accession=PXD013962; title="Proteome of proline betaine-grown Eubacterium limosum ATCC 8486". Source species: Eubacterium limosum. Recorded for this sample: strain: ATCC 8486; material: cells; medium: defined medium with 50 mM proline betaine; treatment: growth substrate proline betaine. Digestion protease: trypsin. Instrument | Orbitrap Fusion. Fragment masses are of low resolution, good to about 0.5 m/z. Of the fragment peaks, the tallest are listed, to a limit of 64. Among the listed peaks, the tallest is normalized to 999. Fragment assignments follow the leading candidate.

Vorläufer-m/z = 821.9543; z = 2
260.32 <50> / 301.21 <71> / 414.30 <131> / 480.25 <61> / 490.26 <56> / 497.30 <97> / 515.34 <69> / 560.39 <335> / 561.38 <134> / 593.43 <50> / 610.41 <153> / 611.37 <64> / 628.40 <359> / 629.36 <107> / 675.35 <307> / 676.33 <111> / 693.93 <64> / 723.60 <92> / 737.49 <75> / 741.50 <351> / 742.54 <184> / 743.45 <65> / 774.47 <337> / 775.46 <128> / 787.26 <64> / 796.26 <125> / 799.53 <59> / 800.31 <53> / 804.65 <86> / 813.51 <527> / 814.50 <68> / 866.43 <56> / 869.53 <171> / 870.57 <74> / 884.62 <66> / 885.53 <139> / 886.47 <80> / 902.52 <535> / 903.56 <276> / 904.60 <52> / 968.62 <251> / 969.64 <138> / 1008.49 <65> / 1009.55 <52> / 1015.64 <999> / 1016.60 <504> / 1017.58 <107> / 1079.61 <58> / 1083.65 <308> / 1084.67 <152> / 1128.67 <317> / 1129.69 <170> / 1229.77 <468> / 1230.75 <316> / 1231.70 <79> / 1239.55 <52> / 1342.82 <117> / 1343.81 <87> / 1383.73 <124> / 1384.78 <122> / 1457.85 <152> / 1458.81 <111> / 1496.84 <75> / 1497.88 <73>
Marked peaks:
  260.32 y2 +LK
  560.39 y5 +NGE
  675.35 y6 +D
  774.47 y7 +V
  902.52 y8 +Q
  1015.64 y9 +I
  1128.67 y10 +I
  1229.77 y11 +T
  1342.82 y12 +I
  1457.85 y13 +D
  301.21 b3 +GKD
  414.30 b4 +I
  515.34 b5 +T
  628.40 b6 +I
  741.50 b7 +I
  869.53 b8 +Q
  968.62 b9 +V
  1083.65 b10 +D
  1383.73 b13 +NGE
  1496.84 b14 +L
  884.62 y8-H2O
  885.53 y8-NH3
  497.30 b5-H2O
  610.41 b6-H2O
  723.60 b7-H2O
  561.38 y5 M+1
  629.36 b6 M+1
  676.33 y6 M+1
  742.54 b7 M+1
  775.46 y7 M+1
  870.57 b8 M+1
  886.47 y8-NH3 M+1
  903.56 y8 M+1
  969.64 b9 M+1
  1016.60 y9 M+1
  1084.67 b10 M+1
  1129.69 y10 M+1
  1230.75 y11 M+1
  1343.81 y12 M+1
  1384.78 b13 M+1
  1458.81 y13 M+1
  1497.88 b14 M+1
Match: GKDITIIQVDNGELK
Chance of being right: 99%
Mods: none | Elemental formula: C71H123N19O25 | Monoisotopic mass: 1641.8938 Da | Mass error: +0.2 ppm | Explained intensity: 82% | Bond coverage: 11 of 14 | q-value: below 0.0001 | Neutral mass: 1641.894 Da | Order not fixed by the main ion series: G1-K2, N11-E13